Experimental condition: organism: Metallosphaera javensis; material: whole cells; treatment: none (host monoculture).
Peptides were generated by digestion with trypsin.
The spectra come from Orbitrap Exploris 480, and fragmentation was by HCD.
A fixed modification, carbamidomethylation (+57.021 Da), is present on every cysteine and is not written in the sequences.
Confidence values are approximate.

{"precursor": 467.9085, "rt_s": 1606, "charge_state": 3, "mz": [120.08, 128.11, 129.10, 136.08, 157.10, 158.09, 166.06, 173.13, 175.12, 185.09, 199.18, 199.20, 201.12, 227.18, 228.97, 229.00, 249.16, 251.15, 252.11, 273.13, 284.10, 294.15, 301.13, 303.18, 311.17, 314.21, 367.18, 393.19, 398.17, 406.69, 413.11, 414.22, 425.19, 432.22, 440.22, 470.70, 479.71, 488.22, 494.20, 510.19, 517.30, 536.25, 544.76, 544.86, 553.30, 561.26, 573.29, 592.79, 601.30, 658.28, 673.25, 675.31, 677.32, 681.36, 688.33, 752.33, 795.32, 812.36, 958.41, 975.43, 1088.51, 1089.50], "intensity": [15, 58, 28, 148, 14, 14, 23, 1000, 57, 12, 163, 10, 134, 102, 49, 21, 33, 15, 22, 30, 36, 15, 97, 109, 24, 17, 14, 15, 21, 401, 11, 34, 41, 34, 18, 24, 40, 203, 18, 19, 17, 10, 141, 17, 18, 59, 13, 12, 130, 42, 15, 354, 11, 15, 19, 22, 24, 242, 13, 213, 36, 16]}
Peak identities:
175.12	y1
303.18	y2
432.22	y3
561.26	y4
675.31	y5
812.36	y6
406.69	y6^2
975.43	y7
488.22	y7^2
1088.51	y8
544.76	y8^2
601.30	y9^2
201.12	b2
314.21	b3
158.09	y1-NH3
658.28	y5-NH3
398.17	y6-NH3^2
479.71	y7-NH3^2
592.79	y9-NH3^2
173.13	a2
199.18	int. II-CO
227.18	int. II
252.11	int. HN
273.13	int. YH-CO
301.13	int. YH
414.22	int. LYH
510.19	int. HNEE
136.08	immonium Y
Ranked matches:
  SIILYHNEEQR, probability 0.99
Chemical formula: C61H96N18O20
Calculated mass: 1400.7048 Da
Intensity explained: 85%
Bond coverage: 9 of 10
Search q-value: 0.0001
Observed mass: 1400.704 Da
Order not fixed by the main ion series: S1-I2